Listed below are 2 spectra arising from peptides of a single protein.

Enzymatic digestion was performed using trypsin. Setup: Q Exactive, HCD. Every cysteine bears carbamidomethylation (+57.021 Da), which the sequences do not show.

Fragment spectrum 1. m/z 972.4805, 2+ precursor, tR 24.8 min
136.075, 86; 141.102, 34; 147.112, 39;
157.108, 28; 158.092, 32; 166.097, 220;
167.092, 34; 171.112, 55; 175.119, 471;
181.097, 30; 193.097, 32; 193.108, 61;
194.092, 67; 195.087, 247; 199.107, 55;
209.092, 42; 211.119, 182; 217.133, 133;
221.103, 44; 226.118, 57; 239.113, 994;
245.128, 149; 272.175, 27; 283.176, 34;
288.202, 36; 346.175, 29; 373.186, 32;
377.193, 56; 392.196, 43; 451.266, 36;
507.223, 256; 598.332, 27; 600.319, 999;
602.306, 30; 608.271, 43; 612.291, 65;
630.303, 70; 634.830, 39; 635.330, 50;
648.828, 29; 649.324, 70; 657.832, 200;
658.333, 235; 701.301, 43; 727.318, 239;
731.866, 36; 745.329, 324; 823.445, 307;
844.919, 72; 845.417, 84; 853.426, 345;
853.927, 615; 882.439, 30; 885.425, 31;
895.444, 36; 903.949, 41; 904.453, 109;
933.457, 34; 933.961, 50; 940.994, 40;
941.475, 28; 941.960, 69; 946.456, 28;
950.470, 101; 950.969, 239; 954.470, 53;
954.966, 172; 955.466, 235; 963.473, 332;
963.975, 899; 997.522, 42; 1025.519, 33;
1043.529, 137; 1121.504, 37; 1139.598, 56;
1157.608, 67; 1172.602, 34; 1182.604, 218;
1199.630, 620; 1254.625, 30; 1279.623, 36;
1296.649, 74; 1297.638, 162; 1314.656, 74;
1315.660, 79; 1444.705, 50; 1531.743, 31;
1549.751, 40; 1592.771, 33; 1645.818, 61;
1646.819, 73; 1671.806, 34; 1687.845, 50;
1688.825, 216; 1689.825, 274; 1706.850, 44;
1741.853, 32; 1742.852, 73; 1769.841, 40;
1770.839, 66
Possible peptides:
* HTPFFN[+0.9840]GYRPQFYIR (0.99)
Ion assignments: immonium Y = 136.075, y1-H2O = 157.108, y1-NH3 = 158.092, int(TP-CO) = 171.112, y1 = 175.119, int(TP-H2O) = 181.097, int(TP) = 199.107, a2 = 211.119, int(PF-CO) = 217.133, b2-H2O = 221.103, int(PQ) = 226.118, b2 = 239.113, int(PF) = 245.128, y2 = 288.202, int(TPF) = 346.175, int(PQF) = 373.186, int(GYR) = 377.193, int(PFF) = 392.196, y3 = 451.266, int(PFFN[+0.9840]) = 507.223, y4 = 598.332, y9^2+ = 600.319, a5 = 602.306, b5-H2O = 612.291, b5 = 630.303, y10-NH3^2+ = 649.324, y10^2+ = 657.832, y10^2+ M+1 = 658.333, b6-H2O = 727.318, b6 = 745.329, y6 = 823.445, y13-NH3^2+ = 844.919, y13-NH3^2+ M+1 = 845.417, y13^2+ = 853.426, y13^2+ M+1 = 853.927, b14^2+ = 885.425, y14-NH3^2+ = 895.444, y14^2+ = 903.949, precursor-H2O^2+ = 963.473, b9 = 1121.504, y9-NH3 = 1182.604, y9 = 1199.630, y10-NH3 = 1297.638, y10 = 1314.656, y10 M+1 = 1315.660, y11-NH3 = 1444.705, y13-NH3 = 1688.825, y13-NH3 M+1 = 1689.825, a14 = 1741.853, b14 = 1769.841, b14 M+1 = 1770.839

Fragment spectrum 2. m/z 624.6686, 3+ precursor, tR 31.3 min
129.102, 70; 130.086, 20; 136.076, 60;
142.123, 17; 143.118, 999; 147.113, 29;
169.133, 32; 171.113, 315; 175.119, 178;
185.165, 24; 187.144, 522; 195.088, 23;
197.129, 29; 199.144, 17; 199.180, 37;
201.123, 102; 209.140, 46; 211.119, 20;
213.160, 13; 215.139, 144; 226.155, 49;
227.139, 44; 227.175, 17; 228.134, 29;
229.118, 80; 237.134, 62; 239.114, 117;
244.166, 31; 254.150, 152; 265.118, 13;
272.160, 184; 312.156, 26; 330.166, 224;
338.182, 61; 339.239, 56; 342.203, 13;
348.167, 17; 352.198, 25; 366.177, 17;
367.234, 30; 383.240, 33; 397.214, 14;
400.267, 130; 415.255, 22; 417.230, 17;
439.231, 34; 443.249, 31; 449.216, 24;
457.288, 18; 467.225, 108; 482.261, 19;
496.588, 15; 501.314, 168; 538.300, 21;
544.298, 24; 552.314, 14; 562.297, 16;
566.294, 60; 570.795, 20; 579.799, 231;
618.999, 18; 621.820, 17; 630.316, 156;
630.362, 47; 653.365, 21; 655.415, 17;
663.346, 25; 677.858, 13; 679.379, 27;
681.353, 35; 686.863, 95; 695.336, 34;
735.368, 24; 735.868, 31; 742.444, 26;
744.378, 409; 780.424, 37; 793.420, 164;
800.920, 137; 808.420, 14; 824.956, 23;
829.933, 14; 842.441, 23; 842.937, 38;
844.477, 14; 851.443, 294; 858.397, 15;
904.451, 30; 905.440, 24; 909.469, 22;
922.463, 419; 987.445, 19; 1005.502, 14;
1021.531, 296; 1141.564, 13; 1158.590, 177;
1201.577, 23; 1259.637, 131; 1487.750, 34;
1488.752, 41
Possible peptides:
* GITIN[+0.9840]ITHVEYETPKR (0.99)
Ion assignments: immonium Y = 136.076, a2 = 143.118, b2 = 171.113, y1 = 175.119, int(IT-CO) = 187.144, int(IT-H2O) = 197.129, int(IN[+0.9840]-CO) = 201.123, int(HV-CO) = 209.140, int(TH-CO) = 211.119, int(IT) = 215.139, int(PK) = 226.155, int(IN[+0.9840]) = 229.118, int(HV) = 237.134, int(TH) = 239.114, a3 = 244.166, b3-H2O = 254.150, b3 = 272.160, int(TIN[+0.9840]-H2O) = 312.156, int(TIN[+0.9840]) = 330.166, int(THV) = 338.182, int(IN[+0.9840]I) = 342.203, int(HVE-H2O) = 348.167, int(ITH) = 352.198, int(HVE) = 366.177, b4-H2O = 367.234, y3-NH3 = 383.240, y6^2+ = 397.214, y3 = 400.267, b8-H2O^2+ = 417.230, int(ITIN[+0.9840]) = 443.249, int(N[+0.9840]ITH) = 467.225, b5-H2O = 482.261, y4 = 501.314, y9-H2O^2+ = 570.795, y9^2+ = 579.799, b11^2+ = 621.820, y10^2+ = 630.316, y5 = 630.362, y11-H2O^2+ = 677.858, y11^2+ = 686.863, y12-H2O^2+ = 735.368, y12-NH3^2+ = 735.868, y12^2+ = 744.378, y6 = 793.420, y13^2+ = 800.920, y14-H2O^2+ = 842.441, y14-NH3^2+ = 842.937, y14^2+ = 851.443, y7-H2O = 904.451, y7-NH3 = 905.440, y7 = 922.463, y8 = 1021.531, y9-NH3 = 1141.564, y9 = 1158.590, y10 = 1259.637, y12 = 1487.750, y12 M+1 = 1488.752

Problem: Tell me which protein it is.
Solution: Elongation factor Tu (tuf, B5Y989, Coprothermobacter proteolyticus).

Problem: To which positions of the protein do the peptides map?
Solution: GITINITHVEYETPKR (60-75), HTPFFNGYRPQFYIR (331-345).

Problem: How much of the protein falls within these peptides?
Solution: Sequence coverage: 31/405 residues, 8%.